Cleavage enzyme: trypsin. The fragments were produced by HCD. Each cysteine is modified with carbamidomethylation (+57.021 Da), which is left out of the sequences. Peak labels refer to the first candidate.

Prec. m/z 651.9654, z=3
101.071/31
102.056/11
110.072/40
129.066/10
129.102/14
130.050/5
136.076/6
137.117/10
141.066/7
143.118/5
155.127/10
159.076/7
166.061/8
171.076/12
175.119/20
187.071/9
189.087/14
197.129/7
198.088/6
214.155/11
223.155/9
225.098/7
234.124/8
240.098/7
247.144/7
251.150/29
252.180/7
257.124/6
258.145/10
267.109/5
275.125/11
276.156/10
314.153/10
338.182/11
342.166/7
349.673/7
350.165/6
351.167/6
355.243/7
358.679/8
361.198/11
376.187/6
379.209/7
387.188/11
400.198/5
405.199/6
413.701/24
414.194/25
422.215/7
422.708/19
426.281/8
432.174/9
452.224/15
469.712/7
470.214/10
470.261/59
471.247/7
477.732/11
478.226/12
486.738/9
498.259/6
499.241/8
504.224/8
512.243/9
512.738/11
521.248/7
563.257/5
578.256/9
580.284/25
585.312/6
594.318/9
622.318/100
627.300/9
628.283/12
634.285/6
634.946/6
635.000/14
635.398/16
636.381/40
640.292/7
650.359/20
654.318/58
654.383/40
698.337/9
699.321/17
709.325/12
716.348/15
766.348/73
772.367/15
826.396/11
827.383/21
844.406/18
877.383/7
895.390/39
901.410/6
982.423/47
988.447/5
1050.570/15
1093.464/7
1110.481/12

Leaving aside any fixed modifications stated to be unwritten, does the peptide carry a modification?
None.

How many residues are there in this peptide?
16 amino acid residues.

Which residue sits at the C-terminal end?
Arginine, symbol R.

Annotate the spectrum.
y1+ (175.119), y2+ (338.182), y3+ (452.224), y4+ (580.284), y5+ (709.325), y6+ (766.348), y7+ (895.390), y8+ (982.423), y9+ (1110.481), b3+ (379.209), b6+ (716.348), b6++ (358.679), b7+ (844.406), b7++ (422.708), b8++ (486.738), y4-NH3+ (563.257), y7-H2O+ (877.383), y9-NH3+ (1093.464), b3-H2O+ (361.198), b4-H2O+ (498.259), b4-NH3+ (499.241), b5-H2O+ (627.300), b5-NH3+ (628.283), b5-H2O++ (314.153), b6-H2O+ (698.337), b6-NH3+ (699.321), b6-H2O++ (349.673), b6-NH3++ (350.165), b7-H2O+ (826.396), b7-NH3+ (827.383), b7-H2O++ (413.701), b7-NH3++ (414.194), b8-H2O++ (477.732), b8-NH3++ (478.226), b9-H2O++ (521.248), a1+ (101.071), a2+ (214.155), int(EG-CO) (159.076), int(EG) (187.071), int(LH-CO) (223.155), int(LH) (251.150), int(QQ) (257.124), int(HE) (267.109), int(HH) (275.125), E immonium (102.056), H immonium (110.072), Y immonium (136.076)

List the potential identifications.
QLHHEAQQSEGEQNYR - very high

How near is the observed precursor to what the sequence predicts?
We calculate m/z 651.9648, so the error is +0.9 ppm.